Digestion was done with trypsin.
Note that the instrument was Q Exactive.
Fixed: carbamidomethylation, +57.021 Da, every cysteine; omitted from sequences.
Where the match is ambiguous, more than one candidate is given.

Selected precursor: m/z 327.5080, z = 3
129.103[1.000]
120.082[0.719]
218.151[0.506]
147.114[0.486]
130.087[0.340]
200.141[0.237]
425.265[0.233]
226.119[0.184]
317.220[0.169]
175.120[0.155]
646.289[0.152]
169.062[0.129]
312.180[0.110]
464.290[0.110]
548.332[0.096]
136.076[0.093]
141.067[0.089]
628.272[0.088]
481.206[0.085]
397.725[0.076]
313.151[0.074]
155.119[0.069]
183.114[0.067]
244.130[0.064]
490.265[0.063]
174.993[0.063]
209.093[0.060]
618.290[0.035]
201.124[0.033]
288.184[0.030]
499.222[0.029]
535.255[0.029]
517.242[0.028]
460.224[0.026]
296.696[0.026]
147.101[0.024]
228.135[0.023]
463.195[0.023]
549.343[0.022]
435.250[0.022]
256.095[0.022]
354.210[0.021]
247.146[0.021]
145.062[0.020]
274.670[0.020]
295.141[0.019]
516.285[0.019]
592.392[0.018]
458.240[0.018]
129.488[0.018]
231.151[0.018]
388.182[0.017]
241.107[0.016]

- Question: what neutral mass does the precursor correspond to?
  Applying (m/z − 1.00728) × 3 yields 979.502 Da.

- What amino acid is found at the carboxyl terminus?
  K (lysine).

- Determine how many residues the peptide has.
  Residue count: 9.

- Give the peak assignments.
  147.11 (y1 +K); 218.15 (y2 +A); 317.22 (y3 +V); 464.29 (y4 +F); 296.70 (y5++ +K); 354.21 (y6++ +D); 397.73 (y7++ +S); 129.10 (y1-H2O); 130.09 (y1-NH3); 200.14 (y2-H2O); 201.12 (y2-NH3); 288.18 (y5-NH3++); 169.06 (b2-H2O); 256.10 (b3-H2O); 499.22 (b5-H2O); 646.29 (b6-H2O); 145.06 (internal-GS); 244.13 (internal-DK); 247.15 (internal-FV); 388.18 (internal-GSDK); 490.27 (internal-DKFV); 120.08 (immonium F)

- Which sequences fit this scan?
  EGSDKFVAK, probability 99%